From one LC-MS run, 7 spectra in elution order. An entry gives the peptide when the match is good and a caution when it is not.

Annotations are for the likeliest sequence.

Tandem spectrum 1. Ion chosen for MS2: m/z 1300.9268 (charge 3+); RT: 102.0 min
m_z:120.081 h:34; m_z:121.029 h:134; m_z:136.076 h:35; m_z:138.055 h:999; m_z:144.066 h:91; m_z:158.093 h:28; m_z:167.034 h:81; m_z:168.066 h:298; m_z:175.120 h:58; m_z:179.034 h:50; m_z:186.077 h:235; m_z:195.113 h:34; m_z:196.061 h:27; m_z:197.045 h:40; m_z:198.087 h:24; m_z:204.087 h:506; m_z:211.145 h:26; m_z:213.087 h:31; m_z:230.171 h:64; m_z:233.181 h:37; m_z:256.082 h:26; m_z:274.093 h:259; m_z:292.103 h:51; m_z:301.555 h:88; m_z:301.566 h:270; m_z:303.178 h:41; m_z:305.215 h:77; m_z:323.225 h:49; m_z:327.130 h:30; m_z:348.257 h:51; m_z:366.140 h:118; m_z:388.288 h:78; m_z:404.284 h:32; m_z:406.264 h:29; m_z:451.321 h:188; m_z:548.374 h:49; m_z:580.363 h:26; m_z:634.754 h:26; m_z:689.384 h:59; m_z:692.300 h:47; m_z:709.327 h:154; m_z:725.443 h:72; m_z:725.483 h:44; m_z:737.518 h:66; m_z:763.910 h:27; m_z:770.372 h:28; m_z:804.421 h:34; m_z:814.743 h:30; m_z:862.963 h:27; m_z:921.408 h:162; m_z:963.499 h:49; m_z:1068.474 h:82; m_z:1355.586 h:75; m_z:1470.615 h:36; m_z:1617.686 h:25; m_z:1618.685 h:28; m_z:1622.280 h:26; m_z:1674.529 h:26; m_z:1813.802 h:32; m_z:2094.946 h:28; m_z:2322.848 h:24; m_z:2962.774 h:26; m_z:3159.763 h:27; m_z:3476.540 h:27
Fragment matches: y1 (175.120), y3 (303.178), y6 (709.327), y8 (921.408), y9 (1068.474), y12 (1355.586), y13 (1470.615), y14 (1617.686), y16 (1813.802), b1 (737.518), b8^2 (770.372), y1-17 (158.093), y6-17 (692.300), imm F (120.081), imm Y (136.076), whole tag (305.215), y14+i (1618.685)
Peptide matches:
1. (+304.21)-K(+304.21)GSQM(+15.99)S(+79.97)TDTM(+15.99)VSNPVFDASEFPDNYEAGR | 0.35
2. (+304.21)-K(+304.21)GS(+79.97)QM(+15.99)STDTM(+15.99)VSNPVFDASEFPDNYEAGR | 0.25
3. (+304.21)-K(+304.21)GSQM(+15.99)ST(+79.97)DTM(+15.99)VSNPVFDASEFPDNYEAGR | 0.20

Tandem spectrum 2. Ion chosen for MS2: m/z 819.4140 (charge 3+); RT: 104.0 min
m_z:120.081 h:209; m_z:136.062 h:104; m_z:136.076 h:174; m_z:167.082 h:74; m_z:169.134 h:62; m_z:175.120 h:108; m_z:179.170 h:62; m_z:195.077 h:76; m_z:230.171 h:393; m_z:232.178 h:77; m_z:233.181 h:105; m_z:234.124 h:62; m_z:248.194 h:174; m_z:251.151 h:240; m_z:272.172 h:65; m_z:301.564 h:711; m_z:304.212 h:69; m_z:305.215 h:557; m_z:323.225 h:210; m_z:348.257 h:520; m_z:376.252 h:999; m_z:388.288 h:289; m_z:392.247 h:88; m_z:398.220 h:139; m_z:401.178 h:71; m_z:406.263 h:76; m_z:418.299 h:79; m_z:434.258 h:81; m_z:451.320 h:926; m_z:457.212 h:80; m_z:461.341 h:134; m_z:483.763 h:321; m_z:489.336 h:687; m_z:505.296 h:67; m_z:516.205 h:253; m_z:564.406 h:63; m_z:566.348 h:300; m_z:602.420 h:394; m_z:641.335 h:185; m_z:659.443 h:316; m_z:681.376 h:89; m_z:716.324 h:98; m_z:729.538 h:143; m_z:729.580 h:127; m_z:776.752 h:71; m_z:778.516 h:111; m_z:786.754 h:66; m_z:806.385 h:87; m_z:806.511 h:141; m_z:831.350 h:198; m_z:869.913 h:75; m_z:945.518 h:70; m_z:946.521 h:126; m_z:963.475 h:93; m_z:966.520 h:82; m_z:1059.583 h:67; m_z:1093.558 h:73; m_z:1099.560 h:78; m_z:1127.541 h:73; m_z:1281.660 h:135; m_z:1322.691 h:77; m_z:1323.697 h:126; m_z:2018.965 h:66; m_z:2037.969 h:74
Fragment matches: y1 (451.320), y2 (566.348), y3 (681.376), y5 (966.520), y5^2 (483.763), y8 (1281.660), y8^2 (641.335), b1 (376.252), b2 (489.336), b3 (602.420), b4 (659.443), b5 (806.511), a1 (348.257), a2 (461.341), a5 (778.516), precursor-98^3 (786.754), int DRE (401.178), int DRED (516.205), imm F (120.081), whole tag (305.215)
Peptide matches:
1. (+304.21)-ALLGFS(+79.97)SDVTDREDDK(+304.21) | 0.60
2. (+304.21)-ALLGFSS(+79.97)DVTDREDDK(+304.21) | 0.40

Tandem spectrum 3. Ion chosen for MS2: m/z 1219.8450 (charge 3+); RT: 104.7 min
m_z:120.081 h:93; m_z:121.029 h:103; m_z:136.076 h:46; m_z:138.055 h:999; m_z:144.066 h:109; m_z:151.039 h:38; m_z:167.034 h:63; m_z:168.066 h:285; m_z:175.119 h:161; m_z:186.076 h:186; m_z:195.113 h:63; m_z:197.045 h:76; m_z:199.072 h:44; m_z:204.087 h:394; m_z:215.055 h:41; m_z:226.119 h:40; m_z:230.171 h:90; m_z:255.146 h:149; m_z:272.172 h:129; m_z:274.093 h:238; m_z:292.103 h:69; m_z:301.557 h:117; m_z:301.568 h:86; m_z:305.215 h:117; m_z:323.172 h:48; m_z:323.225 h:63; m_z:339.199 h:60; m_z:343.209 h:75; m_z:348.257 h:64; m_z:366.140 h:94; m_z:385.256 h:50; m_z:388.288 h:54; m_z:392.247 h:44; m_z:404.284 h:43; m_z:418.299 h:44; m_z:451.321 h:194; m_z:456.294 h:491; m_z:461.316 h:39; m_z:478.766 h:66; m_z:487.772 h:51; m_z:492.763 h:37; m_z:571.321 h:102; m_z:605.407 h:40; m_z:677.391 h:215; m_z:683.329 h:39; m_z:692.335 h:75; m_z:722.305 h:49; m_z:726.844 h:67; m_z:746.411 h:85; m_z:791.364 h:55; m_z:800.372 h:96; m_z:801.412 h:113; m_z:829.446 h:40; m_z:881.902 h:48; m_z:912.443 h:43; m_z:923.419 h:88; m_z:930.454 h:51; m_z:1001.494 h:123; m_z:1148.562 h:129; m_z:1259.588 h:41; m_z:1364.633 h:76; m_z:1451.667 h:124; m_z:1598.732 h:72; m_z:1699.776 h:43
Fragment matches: y1 (175.119), y2 (272.172), y3 (343.209), y4 (456.294), y5 (571.321), y7 (801.412), y8 (930.454), y9 (1001.494), y10 (1148.562), y12 (1364.633), y13 (1451.667), y14 (1598.732), y15 (1699.776), b1 (461.316), b3 (677.391), b3^2 (339.199), y2-17 (255.146), y8-18 (912.443), y11-18 (1259.588), y14-17^2 (791.364), y16-17^2 (923.419), b4-98 (746.411), b6-98^2 (492.763), imm F (120.081), imm Y (136.076), whole tag (305.215)
Peptide matches:
1. (+304.21)-RTDS(+79.97)THSSNES(+79.97)EYTFSSEFAETEDIAPR | 0.30
2. (+304.21)-RTDS(+79.97)THS(+79.97)SNESEYTFSSEFAETEDIAPR | 0.20
3. (+304.21)-RTDS(+79.97)THSS(+79.97)NESEYTFSSEFAETEDIAPR | 0.20
4. (+304.21)-RTDST(+79.97)HSSNES(+79.97)EYTFSSEFAETEDIAPR | 0.05

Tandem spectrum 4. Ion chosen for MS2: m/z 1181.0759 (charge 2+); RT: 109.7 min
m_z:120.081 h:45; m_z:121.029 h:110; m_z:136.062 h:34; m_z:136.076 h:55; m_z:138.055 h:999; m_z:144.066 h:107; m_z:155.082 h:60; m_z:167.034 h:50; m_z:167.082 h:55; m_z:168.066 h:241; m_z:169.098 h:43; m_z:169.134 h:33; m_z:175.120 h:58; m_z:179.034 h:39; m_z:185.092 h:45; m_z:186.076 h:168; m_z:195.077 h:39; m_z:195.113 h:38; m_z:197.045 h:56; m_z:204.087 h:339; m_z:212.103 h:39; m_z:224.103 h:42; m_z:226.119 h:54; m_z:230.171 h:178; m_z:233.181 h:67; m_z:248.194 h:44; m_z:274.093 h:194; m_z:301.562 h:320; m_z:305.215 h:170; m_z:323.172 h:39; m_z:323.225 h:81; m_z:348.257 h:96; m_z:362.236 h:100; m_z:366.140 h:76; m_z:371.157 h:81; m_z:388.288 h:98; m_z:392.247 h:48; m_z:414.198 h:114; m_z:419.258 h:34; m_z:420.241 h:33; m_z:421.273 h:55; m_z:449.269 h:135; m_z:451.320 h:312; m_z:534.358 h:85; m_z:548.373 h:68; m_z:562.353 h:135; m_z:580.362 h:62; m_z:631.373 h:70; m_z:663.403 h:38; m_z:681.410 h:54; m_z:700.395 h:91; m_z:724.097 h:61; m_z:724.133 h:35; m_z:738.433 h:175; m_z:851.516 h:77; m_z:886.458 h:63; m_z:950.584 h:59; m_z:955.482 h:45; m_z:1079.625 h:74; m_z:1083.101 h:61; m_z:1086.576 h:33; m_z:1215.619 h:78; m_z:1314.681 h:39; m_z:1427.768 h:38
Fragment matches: y1 (451.320), y2 (580.362), y3 (681.410), y4 (738.433), y5 (851.516), y6 (950.584), y7 (1079.625), b1 (362.236), b2 (449.269), b3 (562.353), y3-18 (663.403), b4-98 (631.373), a2 (421.273), a3 (534.358), whole tag (305.215)
Peptide matches:
1. (+304.21)-GSIS(+79.97)S(+79.97)GESIEVLGTEK(+304.21) | 0.50
2. (+304.21)-GSIS(+79.97)SGES(+79.97)IEVLGTEK(+304.21) | 0.45

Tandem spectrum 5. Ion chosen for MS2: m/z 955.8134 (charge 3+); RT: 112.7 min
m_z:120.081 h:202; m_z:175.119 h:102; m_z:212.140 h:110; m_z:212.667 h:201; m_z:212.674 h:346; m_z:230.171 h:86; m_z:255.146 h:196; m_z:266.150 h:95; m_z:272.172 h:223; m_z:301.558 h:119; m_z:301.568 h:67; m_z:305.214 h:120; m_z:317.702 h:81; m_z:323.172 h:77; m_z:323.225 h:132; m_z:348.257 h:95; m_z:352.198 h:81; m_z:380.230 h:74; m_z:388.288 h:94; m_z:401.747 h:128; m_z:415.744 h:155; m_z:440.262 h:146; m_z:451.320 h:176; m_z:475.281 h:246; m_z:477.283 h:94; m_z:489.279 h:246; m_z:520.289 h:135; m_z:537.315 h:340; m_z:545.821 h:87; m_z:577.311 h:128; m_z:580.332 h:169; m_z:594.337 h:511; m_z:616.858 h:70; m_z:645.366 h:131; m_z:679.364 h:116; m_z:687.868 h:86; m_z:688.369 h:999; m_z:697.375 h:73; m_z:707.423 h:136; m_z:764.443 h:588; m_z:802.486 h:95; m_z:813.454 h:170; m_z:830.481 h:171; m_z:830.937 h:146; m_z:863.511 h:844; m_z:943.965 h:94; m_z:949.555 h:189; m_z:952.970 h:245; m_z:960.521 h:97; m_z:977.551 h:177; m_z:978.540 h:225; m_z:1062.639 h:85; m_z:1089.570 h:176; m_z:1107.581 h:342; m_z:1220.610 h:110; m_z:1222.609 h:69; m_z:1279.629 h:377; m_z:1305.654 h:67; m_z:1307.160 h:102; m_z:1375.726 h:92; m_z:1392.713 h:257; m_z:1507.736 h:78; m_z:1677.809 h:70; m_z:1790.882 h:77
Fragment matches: y1 (175.119), y2 (272.172), y4 (440.262), y5 (537.315), y6 (594.337), y7 (707.423), y8 (764.443), y9 (863.511), y10 (978.540), y11 (1107.581), y12 (1222.609), y13 (1279.629), y14 (1392.713), y15 (1507.736), b4^2 (380.230), b5 (830.481), b5^2 (415.744), b6 (977.551), b6^2 (489.279), b7^2 (545.821), y2-17 (255.146), y5-17 (520.289), y6-17 (577.311), y11-18 (1089.570), y17-98 (1677.809), y18-98 (1790.882), b3-17 (645.366), b5-17 (813.454), b6-17 (960.521), b8-98^2 (580.332), b10-98 (1375.726), b10-98^2 (688.369), b13-98^2 (830.937), b15-98^2 (952.970), a5 (802.486), a6 (949.555), int PPA (266.150), int GPPA (323.172), imm F (120.081), whole tag (305.214)
Peptide matches:
1. (+304.21)-RNSPAFLS(+79.97)TDLGDEDVGLGPPAPR | 0.95
Formula: C115[13C]7H195N32[15N]2O43P
Share of listed intensity explained: 75%

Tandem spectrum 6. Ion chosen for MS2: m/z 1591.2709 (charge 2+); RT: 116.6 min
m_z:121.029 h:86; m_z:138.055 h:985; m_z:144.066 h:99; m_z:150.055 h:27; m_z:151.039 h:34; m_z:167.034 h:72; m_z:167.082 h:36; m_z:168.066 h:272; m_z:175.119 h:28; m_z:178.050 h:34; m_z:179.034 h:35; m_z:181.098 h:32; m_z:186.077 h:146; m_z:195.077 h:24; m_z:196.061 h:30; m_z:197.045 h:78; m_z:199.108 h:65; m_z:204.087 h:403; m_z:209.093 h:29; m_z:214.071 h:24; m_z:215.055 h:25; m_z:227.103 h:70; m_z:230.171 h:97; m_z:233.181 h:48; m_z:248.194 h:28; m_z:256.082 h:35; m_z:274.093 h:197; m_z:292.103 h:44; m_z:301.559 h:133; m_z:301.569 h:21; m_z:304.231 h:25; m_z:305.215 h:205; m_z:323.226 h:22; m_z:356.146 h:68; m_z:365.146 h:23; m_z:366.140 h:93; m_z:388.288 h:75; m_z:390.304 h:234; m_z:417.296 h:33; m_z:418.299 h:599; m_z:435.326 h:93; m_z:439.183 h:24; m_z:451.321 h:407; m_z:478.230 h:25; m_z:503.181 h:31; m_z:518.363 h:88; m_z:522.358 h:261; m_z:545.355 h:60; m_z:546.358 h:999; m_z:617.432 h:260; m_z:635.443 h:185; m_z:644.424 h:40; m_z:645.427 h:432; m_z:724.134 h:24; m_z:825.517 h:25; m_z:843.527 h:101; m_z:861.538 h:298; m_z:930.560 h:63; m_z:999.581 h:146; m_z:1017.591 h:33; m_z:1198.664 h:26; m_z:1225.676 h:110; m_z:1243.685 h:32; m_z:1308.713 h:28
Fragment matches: y1 (451.321), y2 (522.358), y3 (635.443), y5 (861.538), b1 (418.299), b2 (546.358), b3 (645.427), b5 (843.527), b8 (1198.664), y6-98 (930.560), y7-98 (1017.591), y9-98 (1243.685), b5-18 (825.517), a1 (390.304), a2 (518.363), a3 (617.432), int PT-18 (181.098), int PT (199.108), int PE-18 (209.093), int PE (227.103), int PEE (356.146), int PEEM(+15.99) (503.181), whole tag (305.215)
Peptide matches:
1. (+304.21)-LQVPTPEEM(+15.99)SNLT(+79.97)PESS(+79.97)PELAK(+304.21) | 0.60
2. (+304.21)-LQVPTPEEM(+15.99)S(+79.97)NLTPESS(+79.97)PELAK(+304.21) | 0.30

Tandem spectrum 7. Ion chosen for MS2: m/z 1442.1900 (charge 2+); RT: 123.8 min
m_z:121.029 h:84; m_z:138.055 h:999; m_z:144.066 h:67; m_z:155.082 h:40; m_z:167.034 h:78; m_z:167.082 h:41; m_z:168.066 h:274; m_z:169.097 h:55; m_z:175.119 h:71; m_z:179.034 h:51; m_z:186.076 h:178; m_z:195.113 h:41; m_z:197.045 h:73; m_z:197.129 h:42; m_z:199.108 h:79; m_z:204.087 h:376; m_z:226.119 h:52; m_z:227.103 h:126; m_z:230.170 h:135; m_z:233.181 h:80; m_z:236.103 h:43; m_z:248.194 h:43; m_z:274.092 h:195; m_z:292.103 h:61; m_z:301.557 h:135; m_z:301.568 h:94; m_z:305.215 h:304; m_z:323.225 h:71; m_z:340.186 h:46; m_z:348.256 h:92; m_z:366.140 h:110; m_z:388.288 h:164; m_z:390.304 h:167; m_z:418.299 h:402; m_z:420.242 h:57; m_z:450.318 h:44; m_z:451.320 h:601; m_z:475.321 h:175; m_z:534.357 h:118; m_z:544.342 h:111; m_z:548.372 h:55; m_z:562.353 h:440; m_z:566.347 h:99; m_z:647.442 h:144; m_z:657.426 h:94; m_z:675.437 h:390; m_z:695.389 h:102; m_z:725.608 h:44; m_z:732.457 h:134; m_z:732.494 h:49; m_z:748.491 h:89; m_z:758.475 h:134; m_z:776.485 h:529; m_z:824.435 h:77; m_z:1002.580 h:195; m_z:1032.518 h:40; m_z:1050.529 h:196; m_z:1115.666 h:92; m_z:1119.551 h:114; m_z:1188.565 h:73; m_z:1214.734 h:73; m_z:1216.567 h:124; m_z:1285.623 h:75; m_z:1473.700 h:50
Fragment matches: y1 (451.320), y2 (566.347), y3 (695.389), y4 (824.435), y6 (1050.529), b1 (418.299), b2 (475.321), b3 (562.353), b4 (675.437), b5 (776.485), b7 (1002.580), b8 (1115.666), b9 (1214.734), y6-18 (1032.518), y7-98 (1119.551), b3-18 (544.342), b4-18 (657.426), b5-18 (758.475), a1 (390.304), a3 (534.357), a4 (647.442), a5 (748.491), int TP (199.108), int PE (227.103), int PEI (340.186), whole tag (305.215)
Peptide matches:
1. (+304.21)-LGSLTPEIVST(+79.97)PSS(+79.97)PEEEDK(+304.21) | 0.40
2. (+304.21)-LGSLTPEIVS(+79.97)TPSS(+79.97)PEEEDK(+304.21) | 0.30
3. (+304.21)-LGSLTPEIVSTPS(+79.97)S(+79.97)PEEEDK(+304.21) | 0.25

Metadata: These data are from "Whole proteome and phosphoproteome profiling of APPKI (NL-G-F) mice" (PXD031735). The sample was sourced from Mus musculus. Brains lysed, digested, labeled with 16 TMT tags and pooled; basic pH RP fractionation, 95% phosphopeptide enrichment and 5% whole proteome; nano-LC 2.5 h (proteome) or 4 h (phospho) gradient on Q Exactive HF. Recorded for this sample: material: brain. Proteins were cut into peptides with trypsin. Precursors were fragmented using HCD; instrument: Q Exactive HF.